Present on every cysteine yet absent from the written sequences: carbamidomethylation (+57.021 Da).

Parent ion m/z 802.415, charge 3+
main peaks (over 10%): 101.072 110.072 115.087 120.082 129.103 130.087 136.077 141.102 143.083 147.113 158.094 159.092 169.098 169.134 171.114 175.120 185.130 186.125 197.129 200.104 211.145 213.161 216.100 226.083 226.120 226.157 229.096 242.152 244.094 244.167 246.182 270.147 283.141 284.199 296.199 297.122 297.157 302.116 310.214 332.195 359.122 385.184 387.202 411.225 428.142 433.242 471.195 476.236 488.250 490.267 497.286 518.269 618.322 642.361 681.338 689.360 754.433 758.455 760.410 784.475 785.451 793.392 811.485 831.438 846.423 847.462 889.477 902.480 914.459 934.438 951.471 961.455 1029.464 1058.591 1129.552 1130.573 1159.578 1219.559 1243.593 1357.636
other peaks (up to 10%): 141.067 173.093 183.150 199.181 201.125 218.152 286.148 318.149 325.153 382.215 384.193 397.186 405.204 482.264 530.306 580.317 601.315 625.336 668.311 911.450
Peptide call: QANAPAQQAAPVVDAAAAAAQSANAK 0.99
PTMs: none
Intensity explained: 30%
Protein: Eukaryotic translation initiation factor 2A (NCU06099, Q7S5I8)
Protein positions: 600-625
Peak assignments: 101.072 [a1], 129.103 [y1-H2O], 130.087 [y1-NH3], 147.113 [y1], 200.104 [b2], 201.125 [y2-NH3], 218.152 [y2], 283.141 [internal NAP], 286.148 [a3], 296.199 [internal PVV], 297.122 [b3-NH3], 297.157 [internal PAQ], 332.195 [y3], 385.184 [b4], 411.225 [internal PVVD], 482.264 [internal PVVDA], 490.267 [y5], 618.322 [y6], 681.338 [b7], 689.360 [y7], 760.410 [y8], 831.438 [y9], 902.480 [y10], 934.438 [b10-NH3], 951.471 [b10], 1130.573 [b12-NH3], 1159.578 [y13]

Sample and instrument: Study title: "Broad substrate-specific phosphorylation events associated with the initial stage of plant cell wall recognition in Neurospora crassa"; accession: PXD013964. This one is from Neurospora crassa. Sample conditions: strain: FGSC 2489; genotype: wild type; medium: Vogel's salts, pre-grown on 2% sucrose; treatment: D-xylose; dose: 2 mM; time: 2 minute. Peptides were generated by digestion with trypsin. MS used: Q Exactive.